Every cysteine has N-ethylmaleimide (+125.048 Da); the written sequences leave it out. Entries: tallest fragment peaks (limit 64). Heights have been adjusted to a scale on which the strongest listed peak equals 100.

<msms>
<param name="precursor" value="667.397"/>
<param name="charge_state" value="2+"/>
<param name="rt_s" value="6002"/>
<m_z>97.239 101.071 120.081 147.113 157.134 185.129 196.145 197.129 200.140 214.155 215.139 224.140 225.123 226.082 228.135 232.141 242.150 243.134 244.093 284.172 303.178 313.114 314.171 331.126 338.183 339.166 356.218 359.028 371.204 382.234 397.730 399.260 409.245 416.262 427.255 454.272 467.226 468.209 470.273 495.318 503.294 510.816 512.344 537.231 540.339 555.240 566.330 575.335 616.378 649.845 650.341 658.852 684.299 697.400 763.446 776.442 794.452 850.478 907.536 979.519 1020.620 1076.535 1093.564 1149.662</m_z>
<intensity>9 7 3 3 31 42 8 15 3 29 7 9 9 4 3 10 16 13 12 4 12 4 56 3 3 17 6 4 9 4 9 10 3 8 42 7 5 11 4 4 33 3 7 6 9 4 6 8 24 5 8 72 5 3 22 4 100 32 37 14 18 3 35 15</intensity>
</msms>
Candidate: ALEILPNLVSHK, probability 99%
Formula: C61H104N16O17
Calculated mass: 1332.7765 Da
Share of listed intensity explained: 51%
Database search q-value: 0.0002
Protein match: T-complex protein 1 subunit theta (CCT8, Q7K3J0)
Organism: Drosophila melanogaster
Matched peaks:
ion	m/z
y7	794.452
b3	314.171
b2	185.129
b4	427.255
y8	907.536
a2	157.134
y9	1020.620
y10	1149.662
internal-LE	243.134
a4	399.260
y3	371.204
y7++	397.730
b5	540.339
internal-LE-H2O	225.123
y10++	575.335
internal-LE-CO	215.139
y8++	454.272
a5	512.344
internal-LEI	356.218
y5-NH3	566.330
y7-H2O	776.442
y2	284.172
y4	470.273
y1	147.113
internal-NL	228.135
y6	697.400
y9++	510.816
internal-NL-CO	200.140
b4-H2O	409.245
Likely also present: QLNESFISLAGR (2+), giving y2 232.141, b2 242.150, y3 303.178, y4 416.262, y5 503.294, y6 616.378, y7 763.446, y8 850.478, y9 979.519, y10 1093.564

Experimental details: Species: Drosophila melanogaster. Recorded for this sample: strain: S2R+; material: cells; silac mix: Hakai knockdown (heavy) vs lacZ control knockdown (light), forward. Protease used: trypsin. Instrument: Q Exactive Plus, HCD.